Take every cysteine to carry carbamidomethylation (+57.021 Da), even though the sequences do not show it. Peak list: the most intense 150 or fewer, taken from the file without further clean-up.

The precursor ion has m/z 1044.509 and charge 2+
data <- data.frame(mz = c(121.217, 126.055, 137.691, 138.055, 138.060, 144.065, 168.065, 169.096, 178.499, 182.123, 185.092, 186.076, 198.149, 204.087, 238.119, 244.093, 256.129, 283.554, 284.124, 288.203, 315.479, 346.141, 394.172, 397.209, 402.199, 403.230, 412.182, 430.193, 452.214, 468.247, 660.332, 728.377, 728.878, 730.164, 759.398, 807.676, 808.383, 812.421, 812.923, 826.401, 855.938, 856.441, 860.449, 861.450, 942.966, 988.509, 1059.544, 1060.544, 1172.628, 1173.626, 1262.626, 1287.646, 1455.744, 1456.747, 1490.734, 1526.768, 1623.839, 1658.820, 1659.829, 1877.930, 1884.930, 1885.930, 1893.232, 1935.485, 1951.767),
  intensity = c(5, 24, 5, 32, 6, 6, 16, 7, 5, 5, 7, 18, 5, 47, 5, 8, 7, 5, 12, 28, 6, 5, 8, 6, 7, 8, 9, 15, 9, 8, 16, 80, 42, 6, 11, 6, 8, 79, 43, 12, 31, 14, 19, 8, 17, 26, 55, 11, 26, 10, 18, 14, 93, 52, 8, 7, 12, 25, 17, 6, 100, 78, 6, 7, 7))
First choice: SSSPAPADIAQTVQEDLR with O-linked sugar of composition HexNAc1 (+203.079 Da) (unlocalised), probability 90%
Marked peaks: Y0+ = 1884.930, y13+ = 1455.744, y13++ = 728.377, y15++ = 812.421, Y0+ 13C = 1885.930, y9+ = 1059.544, y13+ 13C = 1456.747, HexNAc = 204.087, y15++ 13C = 812.923, y13++ 13C = 728.878, HexNAc fragment = 138.055, y16++ = 855.938, y2+ = 288.203, y8+ = 988.509, y10+ = 1172.628, y7+ = 860.449, HexNAc-H2O = 186.076, Y0++ = 942.966, y5+ = 660.332, HexNAc-2H2O = 168.065, b5+ = 430.193, y16++ 13C = 856.441, y11+ = 1287.646, PAD internal = 284.124, y15+ = 1623.839, b9+ = 826.401, y9+ 13C = 1060.544, y6+ = 759.398, y10+ 13C = 1173.626, b5-H2O+ = 412.182, PAPAD internal = 452.214, b9-H2O+ = 808.383, b3-H2O+ = 244.093, y3+ = 403.230, PADIA internal = 468.247, y7+ 13C = 861.450, SP internal = 185.092, a5+ = 402.199, PA internal = 169.096, SPA internal = 256.129, PADI internal = 397.209, HexNAc fragment = 144.065, SPA-H2O internal = 238.119

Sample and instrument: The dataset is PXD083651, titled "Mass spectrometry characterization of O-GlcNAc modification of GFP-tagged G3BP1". The study's record names Homo sapiens and Rattus norvegicus. Experimental condition: strain: H9c2; material: cardiomyoblast cells, GFP-Trap eluate gel band; genotype: overexpression of human EGFP-G3BP1 (adenovirus); dose: MOI 50; time: 24 h after transduction; medium: DMEM with 10% fetal bovine serum; extract: GFP-Trap pull-down, in-gel trypsin digest; fraction: gel bands a-b (~79 kDa doublet). The digestion used trypsin. MS instrument: Orbitrap Fusion Lumos | fragmentation: HCD.